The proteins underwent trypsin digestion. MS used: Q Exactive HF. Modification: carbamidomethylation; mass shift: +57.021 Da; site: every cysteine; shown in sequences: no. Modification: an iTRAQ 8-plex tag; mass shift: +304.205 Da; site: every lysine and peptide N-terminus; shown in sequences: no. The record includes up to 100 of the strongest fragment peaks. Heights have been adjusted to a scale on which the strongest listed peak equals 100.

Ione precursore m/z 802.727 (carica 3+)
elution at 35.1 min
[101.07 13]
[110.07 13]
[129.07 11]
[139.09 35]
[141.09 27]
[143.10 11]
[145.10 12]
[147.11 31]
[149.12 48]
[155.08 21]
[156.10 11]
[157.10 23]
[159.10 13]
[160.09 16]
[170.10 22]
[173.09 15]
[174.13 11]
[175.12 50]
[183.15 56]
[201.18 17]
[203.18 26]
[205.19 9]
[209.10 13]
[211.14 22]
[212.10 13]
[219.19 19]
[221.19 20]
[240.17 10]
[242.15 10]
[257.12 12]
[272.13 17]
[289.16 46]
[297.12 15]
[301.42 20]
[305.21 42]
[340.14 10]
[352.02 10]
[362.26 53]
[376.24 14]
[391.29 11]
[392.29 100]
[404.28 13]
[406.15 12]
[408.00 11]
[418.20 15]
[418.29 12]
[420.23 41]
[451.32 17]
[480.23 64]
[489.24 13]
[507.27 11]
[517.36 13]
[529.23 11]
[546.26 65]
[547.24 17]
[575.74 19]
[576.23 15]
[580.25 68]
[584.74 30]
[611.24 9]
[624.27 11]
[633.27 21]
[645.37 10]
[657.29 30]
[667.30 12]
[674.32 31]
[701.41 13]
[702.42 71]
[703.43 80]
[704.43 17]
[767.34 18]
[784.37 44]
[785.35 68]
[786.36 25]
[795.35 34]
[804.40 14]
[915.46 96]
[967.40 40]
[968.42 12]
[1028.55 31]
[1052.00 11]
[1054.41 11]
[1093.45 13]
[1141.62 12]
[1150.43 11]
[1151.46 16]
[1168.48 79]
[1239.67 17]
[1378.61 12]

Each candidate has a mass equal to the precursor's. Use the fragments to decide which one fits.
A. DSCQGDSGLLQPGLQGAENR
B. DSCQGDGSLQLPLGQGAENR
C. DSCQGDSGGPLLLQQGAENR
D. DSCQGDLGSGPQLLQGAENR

C = DSCQGDSGGPLLLQQGAENR. Count the b and y ions that match: 11 for A, 11 for B, 16 for C and 13 for D.

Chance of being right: 0.99
Marked peaks: {"y8": 915.46, "b9": 1168.48, "y7-NH3": 785.35, "y5": 546.26, "y1": 175.12, "y2": 289.16, "y7-H2O": 784.37, "b1": 420.23, "b6": 967.40, "b4": 795.35, "y6": 674.32, "y9": 1028.55, "y6-NH3": 657.29, "y2-NH3": 272.13, "b9-NH3": 1151.46, "y3": 418.20, "int GGP": 212.10, "b8-H2O": 1093.45, "imm(Q)": 101.07, "y4": 489.24, "y10": 1141.62, "b3": 667.30, "b11": 1378.61, "int QGA": 257.12, "y5-NH3": 529.23, "b2": 507.27}